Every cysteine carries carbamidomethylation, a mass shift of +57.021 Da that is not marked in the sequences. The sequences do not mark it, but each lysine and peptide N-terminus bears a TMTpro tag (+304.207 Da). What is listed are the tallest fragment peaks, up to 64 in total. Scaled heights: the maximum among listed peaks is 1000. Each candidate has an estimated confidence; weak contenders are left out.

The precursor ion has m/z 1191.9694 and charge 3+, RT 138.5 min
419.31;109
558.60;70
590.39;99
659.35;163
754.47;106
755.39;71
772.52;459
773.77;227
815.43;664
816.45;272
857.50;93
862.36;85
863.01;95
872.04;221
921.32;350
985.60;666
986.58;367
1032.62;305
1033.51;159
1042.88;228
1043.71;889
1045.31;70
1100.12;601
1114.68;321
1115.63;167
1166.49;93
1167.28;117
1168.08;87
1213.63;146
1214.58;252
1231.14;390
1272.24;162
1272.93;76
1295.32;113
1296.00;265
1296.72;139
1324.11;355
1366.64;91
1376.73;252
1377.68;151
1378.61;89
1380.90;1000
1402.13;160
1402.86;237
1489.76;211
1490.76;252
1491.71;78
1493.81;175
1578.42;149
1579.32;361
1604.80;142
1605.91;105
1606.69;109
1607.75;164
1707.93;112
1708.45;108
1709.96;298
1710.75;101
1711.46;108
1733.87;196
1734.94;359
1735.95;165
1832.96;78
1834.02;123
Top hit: GPVTIPYPLFQSHVEDLYVEGLPEGIPFR [near certain]
Formula: C163[13C]7H254N36[15N]2O46
Calculated mass: 3572.8880 Da
Precursor error: -0.5 ppm
Source protein: General transcription factor II-I (Gtf2i, Q9ESZ8)
Protein positions: 381-409
Precursor neutral mass: 3572.886 Da
Assignments: 815.43 y7, 772.52 b5, 1231.14 b19^2, 1324.11 b21^2, 921.32 b14^2, 1114.68 y10, 1032.62 b7, 816.45 y7 13C, 1376.73 y12, 1042.88 b16^2, 1489.76 y13, 1733.87 y15, 1115.63 y10 13C, 659.35 b4, 1402.13 y24^2, 1033.51 b7 13C, 1377.68 y12 13C, 1578.42 b26^2, 1213.63 y11, 1604.80 y14, 1295.32 b20^2, 419.31 y3, 754.47 b5-H2O, 1605.91 y14 13C, 1166.49 y20^2, 1832.96 y16

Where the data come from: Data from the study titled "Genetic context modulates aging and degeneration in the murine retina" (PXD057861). The sample was prepared from Mus musculus. Sample details: material: retina; mixed conditions: nine mouse strains at 4, 12 and 18 months, both sexes, plus pooled carrier channel. The proteins underwent trypsin digestion. Instrument: Orbitrap Eclipse, CID. The fragment scans are low resolution (about ±0.5 m/z).